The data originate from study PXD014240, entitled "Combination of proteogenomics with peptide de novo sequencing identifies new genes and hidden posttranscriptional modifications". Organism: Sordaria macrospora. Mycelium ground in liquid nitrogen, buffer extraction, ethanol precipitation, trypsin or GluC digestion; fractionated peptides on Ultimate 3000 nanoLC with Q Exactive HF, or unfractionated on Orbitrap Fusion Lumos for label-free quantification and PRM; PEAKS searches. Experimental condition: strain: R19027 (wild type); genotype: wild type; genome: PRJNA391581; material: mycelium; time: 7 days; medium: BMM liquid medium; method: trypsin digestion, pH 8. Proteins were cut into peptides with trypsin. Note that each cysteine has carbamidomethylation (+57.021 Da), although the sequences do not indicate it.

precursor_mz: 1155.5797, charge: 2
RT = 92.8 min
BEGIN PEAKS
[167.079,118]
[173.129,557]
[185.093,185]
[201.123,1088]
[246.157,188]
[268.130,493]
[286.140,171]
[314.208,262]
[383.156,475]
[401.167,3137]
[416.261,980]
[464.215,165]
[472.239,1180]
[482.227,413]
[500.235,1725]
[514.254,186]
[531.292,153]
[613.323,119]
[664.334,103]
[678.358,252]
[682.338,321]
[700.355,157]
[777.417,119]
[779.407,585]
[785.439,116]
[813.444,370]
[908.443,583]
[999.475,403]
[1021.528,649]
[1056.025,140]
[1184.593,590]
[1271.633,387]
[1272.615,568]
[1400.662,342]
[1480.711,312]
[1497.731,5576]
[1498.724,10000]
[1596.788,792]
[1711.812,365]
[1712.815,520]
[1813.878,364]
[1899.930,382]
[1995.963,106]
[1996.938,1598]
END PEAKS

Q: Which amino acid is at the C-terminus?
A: R, arginine.

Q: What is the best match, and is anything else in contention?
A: SLLPSTDVPESYIETFDAVAR
Certainty: high
Close rivals: nothing close

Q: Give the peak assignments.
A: a2 173.129, int. PS 185.093, b2 201.123, y2 246.157, int. PST-H2O 268.130, int. PST 286.140, b3 314.208, int. PSTD 401.167, y4 416.261, int. PSTDV 500.235, y5-NH3 514.254, y5 531.292, y6 678.358, y7 779.407, a8 785.439, b8 813.444, y8 908.443, y9 1021.528, y10 1184.593, y11 1271.633, y12 1400.662, y13-NH3 1480.711, y13 1497.731, y13 13C 1498.724, y14 1596.788, y15 1711.812, y15 13C 1712.815, y17 1899.930, y18 1996.938

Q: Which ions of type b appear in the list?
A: b2, b3 and b8.

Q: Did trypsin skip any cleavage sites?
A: No missed sites.

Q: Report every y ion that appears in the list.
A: y2, y4, y5, y6, y7, y8, y9, y10, y11, y12, y13, y14, y15, y17 and y18.